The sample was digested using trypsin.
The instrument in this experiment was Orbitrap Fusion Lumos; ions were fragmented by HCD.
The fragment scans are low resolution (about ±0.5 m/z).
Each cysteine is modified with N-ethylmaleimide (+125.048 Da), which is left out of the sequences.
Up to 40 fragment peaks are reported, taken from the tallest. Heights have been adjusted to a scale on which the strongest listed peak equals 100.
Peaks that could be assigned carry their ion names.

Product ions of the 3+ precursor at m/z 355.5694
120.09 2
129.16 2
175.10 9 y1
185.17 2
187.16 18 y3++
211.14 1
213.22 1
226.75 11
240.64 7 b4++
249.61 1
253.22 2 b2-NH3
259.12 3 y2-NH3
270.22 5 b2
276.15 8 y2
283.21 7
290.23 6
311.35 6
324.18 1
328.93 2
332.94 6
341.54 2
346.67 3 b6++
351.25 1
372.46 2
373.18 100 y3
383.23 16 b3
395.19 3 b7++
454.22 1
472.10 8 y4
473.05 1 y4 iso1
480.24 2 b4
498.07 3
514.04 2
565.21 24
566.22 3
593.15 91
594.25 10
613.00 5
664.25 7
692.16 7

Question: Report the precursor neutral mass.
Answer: (m/z − 1.00728) × 3 = 1063.686 Da.

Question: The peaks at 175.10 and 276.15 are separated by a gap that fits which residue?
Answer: Spacing 101.05 -> threonine (T), residue mass 101.05.

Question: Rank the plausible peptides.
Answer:
1. LRLPLVPTR	almost certain, 99%

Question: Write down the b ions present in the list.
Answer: b2, b3, b4, b6 and b7.

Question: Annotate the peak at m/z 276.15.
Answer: The ion at m/z 276.15 is y2, corresponding to the last 2 residues (TR), charge 1+.

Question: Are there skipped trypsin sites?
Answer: The count is 1, after R2.